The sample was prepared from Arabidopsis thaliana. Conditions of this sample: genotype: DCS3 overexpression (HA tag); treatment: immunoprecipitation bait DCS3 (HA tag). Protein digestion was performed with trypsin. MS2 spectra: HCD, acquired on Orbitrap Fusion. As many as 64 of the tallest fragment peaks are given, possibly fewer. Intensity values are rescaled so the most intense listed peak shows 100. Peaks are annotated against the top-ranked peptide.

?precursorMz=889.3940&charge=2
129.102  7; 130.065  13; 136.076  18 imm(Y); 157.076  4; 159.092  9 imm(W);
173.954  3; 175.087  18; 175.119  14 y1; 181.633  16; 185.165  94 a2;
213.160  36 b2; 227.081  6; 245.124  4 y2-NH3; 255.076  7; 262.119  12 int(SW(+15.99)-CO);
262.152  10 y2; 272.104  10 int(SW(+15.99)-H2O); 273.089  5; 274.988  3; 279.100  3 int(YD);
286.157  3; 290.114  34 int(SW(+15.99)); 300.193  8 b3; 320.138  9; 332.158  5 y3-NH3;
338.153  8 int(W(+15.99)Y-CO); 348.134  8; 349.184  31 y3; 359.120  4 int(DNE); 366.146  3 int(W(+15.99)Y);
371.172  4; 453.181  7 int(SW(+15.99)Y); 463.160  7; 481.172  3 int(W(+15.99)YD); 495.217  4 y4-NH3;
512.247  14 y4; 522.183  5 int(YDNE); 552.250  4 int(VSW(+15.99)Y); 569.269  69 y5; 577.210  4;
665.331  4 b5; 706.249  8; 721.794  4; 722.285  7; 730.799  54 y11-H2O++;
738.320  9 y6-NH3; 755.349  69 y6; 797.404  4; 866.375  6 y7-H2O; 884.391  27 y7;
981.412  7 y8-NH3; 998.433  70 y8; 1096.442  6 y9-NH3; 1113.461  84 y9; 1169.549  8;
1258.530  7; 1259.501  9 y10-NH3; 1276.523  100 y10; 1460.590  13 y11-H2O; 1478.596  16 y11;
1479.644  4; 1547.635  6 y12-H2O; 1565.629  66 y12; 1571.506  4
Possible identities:
* LVSW(+15.99)YDNEWGYSSR 90%
Bond coverage: 12 of 13 | Observed mass: 1776.773 Da